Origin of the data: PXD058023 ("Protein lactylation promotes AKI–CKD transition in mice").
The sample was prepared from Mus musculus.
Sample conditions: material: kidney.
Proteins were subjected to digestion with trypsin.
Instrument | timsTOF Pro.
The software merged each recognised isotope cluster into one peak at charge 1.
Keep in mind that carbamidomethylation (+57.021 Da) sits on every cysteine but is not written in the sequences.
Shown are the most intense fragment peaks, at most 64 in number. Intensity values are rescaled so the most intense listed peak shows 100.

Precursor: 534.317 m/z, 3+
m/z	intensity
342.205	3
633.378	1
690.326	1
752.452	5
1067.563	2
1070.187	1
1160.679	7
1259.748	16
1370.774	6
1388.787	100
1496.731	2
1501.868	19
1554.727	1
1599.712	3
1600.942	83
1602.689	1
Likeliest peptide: VIEVELAK[hydroxyisobutyryl]HHVLK (prob. 0.35)
Precursor neutral mass: 1599.929 Da
Marked peaks:
342.205	b3
633.378	y5
1160.679	y9
1259.748	y10
1370.774	y11-H2O
1388.787	y11
1501.868	y12
1600.942	parent